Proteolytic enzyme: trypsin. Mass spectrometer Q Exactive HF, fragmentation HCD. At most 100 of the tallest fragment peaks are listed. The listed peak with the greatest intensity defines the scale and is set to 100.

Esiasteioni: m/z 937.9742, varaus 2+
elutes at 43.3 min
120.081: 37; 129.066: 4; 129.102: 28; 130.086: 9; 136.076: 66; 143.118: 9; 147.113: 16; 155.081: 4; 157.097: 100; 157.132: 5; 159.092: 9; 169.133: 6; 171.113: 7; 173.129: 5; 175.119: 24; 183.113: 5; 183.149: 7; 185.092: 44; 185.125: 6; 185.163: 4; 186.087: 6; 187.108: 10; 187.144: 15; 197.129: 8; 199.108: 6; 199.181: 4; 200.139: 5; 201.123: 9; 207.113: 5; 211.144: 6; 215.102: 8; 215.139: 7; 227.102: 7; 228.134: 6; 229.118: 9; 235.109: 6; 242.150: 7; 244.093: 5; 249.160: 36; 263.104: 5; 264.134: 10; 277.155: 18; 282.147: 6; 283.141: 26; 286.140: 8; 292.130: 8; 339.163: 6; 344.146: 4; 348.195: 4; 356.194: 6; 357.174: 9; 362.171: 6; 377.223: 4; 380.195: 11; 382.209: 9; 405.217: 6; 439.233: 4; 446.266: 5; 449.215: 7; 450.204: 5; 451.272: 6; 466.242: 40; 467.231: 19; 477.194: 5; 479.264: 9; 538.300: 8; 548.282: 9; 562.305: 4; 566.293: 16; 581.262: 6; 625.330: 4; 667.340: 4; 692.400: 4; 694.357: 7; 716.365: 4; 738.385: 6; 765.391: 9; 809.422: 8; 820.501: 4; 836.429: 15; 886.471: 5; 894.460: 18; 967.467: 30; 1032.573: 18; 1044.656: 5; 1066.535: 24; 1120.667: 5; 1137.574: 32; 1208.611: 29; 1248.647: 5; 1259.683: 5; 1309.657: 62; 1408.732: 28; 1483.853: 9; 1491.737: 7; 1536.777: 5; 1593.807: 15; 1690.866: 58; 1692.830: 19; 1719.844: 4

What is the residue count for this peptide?
The peptide is 19 residues long.

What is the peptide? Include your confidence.
SPPGQVTAAVMAAIDAGYR (prob. 99%)

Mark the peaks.
AG internal	129.066
imm Y	136.076
AV-28 internal	143.118
PG internal	155.081
a2	157.097
AV internal	171.113
VT-28 internal	173.129
y1	175.119
VT-18 internal	183.113
b2	185.092
GQ internal	186.087
QV-28 internal	200.139
VT internal	201.123
QV internal	228.134
ID internal	229.118
AAV internal	242.150
DAG internal	244.093
b3-18	264.134
b3	282.147
PGQ internal	283.141
AGY internal	292.130
b4	339.163
PPGQ internal	380.195
PGQV internal	382.209
a5	439.233
b5-18	449.215
b5-17	450.204
y4	466.242
b5	467.231
PPGQV internal	479.264
a6	538.300
b6-18	548.282
b6	566.293
y5	581.262
b7	667.340
y6	694.357
b8	738.385
y7	765.391
b9	809.422
y8	836.429
y18(2+)	894.460
y9	967.467
y10	1066.535
y11	1137.574
y12	1208.611
y13	1309.657
y14	1408.732
y15	1536.777
y16	1593.807
y17	1690.866

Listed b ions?
b2, b3, b4, b5, b6, b7, b8 and b9.